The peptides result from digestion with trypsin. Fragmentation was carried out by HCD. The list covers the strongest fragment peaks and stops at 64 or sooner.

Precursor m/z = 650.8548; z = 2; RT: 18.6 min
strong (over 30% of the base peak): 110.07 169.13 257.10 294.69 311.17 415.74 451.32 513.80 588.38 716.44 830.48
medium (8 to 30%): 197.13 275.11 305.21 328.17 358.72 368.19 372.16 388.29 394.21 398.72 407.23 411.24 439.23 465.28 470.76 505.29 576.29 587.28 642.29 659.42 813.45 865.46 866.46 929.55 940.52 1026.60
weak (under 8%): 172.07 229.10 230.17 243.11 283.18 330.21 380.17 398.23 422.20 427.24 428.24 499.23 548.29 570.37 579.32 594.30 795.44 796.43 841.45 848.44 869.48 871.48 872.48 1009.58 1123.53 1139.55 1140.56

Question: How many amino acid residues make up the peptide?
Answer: 9 amino acid residues.

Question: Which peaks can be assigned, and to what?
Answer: 110.07 immonium H; 169.13 internal PV-28; 172.07 internal NG; 197.13 internal PV; 229.10 internal MP; 243.11 internal NGA; 257.10 b2-18; 275.11 b2; 305.21 cleaved tag; 311.17 internal PVN; 328.17 internal MPV; 358.72 y4^2; 368.19 internal PVNG; 372.16 b3; 380.17 internal NGAH; 407.23 y5-17^2; 415.74 y5^2; 439.23 internal PVNGA; 451.32 y1; 465.28 y6^2; 505.29 y7-17^2; 513.80 y7^2; 570.37 y2-18; 576.29 internal PVNGAH; 579.32 y8^2; 588.38 y2; 642.29 b6; 659.42 y3; 716.44 y4; 813.45 y5-17; 830.48 y5; 929.55 y6; 1009.58 y7-17; 1026.60 y7

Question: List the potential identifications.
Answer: (+42.01)-TMPVNGAHK(+304.21), 99%